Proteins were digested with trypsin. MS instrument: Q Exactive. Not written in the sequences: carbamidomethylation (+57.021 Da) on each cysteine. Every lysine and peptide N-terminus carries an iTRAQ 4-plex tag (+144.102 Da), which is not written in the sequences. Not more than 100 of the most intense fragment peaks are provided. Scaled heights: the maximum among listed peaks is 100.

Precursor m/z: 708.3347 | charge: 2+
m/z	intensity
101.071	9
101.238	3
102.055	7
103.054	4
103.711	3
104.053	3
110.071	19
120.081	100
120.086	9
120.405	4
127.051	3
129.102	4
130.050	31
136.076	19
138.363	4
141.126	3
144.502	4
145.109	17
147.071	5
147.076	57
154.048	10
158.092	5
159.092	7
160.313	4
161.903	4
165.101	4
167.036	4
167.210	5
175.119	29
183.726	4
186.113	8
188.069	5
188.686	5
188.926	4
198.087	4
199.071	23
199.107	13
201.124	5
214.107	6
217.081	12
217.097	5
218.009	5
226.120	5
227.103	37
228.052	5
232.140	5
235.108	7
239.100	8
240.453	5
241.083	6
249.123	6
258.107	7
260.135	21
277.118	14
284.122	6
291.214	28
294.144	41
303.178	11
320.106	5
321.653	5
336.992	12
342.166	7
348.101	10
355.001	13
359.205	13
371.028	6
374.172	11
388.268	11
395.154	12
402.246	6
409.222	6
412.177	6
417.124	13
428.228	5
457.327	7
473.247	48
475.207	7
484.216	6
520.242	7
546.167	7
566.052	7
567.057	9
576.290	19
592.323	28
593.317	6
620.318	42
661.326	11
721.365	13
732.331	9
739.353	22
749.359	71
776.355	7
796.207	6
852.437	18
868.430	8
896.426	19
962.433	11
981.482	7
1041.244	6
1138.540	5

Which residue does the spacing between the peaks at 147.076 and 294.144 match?
The interval measures 147.068 and matches phenylalanine (F), residue mass 147.068.

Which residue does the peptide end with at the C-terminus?
Q, glutamine.

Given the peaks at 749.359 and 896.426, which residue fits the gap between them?
The interval measures 147.067 and matches phenylalanine (F), residue mass 147.068.

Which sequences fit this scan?
DVNFEFPEFQ (confidence 99%)

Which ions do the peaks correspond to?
{"147.076": "y(1)", "294.144": "y(2)", "520.242": "y(4)", "260.135": "b(1)", "359.205": "b(2)", "473.247": "b(3)", "620.318": "b(4)", "749.359": "b(5)", "896.426": "b(6)", "130.050": "y(1)-NH3", "277.118": "y(2)-NH3", "732.331": "b(5)-NH3", "232.140": "a(1)", "592.323": "a(4)", "721.365": "a(5)", "868.430": "a(6)", "374.172": "int. EFP", "101.071": "imm(Q)", "102.055": "imm(E)", "120.081": "imm(F)", "145.109": "whole tag"}

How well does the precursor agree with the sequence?
Compared with the calculated m/z (708.3336), the error amounts to +1.5 ppm.

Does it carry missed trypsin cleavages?
None present.

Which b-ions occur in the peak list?
b1, b2, b3, b4, b5 and b6.

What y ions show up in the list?
y1, y2 and y4.